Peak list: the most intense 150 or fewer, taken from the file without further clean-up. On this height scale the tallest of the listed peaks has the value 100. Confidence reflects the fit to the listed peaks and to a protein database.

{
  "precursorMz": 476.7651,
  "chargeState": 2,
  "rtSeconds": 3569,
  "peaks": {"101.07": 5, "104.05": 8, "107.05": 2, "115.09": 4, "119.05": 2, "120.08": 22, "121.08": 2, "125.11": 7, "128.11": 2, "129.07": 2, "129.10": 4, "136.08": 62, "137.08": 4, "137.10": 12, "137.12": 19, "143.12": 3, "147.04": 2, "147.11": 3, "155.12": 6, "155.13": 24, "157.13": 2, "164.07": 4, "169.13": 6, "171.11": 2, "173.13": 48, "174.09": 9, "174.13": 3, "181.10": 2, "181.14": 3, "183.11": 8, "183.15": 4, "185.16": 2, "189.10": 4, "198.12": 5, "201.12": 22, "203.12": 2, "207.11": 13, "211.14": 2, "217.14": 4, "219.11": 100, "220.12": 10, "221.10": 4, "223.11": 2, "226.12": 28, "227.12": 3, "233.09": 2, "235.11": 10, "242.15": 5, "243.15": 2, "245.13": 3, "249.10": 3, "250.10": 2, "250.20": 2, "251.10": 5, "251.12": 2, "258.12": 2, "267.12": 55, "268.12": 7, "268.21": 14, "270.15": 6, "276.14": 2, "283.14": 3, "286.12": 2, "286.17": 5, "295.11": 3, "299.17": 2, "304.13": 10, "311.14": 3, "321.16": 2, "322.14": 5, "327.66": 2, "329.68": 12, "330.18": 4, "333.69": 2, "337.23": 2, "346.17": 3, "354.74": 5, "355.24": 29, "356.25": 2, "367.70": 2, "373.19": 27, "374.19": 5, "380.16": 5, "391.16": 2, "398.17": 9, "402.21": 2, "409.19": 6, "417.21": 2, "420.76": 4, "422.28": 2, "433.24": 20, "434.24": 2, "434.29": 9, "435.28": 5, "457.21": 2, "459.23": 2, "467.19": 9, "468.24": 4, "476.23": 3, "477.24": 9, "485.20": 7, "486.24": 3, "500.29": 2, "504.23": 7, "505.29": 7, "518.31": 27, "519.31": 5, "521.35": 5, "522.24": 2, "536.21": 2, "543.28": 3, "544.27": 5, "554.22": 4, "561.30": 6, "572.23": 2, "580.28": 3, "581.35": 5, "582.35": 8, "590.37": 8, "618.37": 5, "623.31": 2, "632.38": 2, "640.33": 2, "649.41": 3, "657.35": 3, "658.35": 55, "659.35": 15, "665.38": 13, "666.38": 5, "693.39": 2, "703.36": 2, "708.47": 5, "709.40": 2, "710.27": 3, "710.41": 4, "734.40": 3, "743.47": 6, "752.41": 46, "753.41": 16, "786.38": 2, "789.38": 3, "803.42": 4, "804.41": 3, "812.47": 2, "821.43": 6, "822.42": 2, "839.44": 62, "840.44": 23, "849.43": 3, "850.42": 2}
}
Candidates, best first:
  LSSFYSLK(+8) (0.99)
Elemental formula: C39[13C]6H69N7[15N]2O13; Intensity explained: 42%; Taxon: Homo sapiens; Neutral mass: 951.516 Da
What each peak is:
839.44,y7
136.08,imm. Y
173.13,a2
752.41,y6
355.24,y3
518.31,y4
155.13,y1
840.44,y7 iso1
120.08,imm. F
201.12,b2
137.12,y1-H2O
753.41,y6 iso1
268.21,y2
665.38,y5
304.13,internal-SSF-H2O
398.17,internal-SFY
183.11,b2-H2O
485.20,internal-SSFY
821.43,y7-H2O
270.15,b3-H2O
519.31,y4 iso1
380.16,internal-SFY-H2O
322.14,internal-SSF
666.38,y5 iso1
137.08,imm. Y iso1
734.40,y6-H2O
580.28,b5-H2O
174.13,a2 iso1
500.29,y4-H2O
337.23,y3-H2O
367.70,y6-H2O++
121.08,imm. F iso1
250.20,y2-H2O
356.25,y3 iso1
417.21,b4-H2O

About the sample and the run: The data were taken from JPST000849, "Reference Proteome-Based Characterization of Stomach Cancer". Taxon: Homo sapiens. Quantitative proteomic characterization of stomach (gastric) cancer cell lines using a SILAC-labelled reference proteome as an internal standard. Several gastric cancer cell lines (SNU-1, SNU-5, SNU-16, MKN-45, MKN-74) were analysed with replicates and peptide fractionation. Protease: trypsin. Note that the data were acquired on Q Exactive with HCD fragmentation.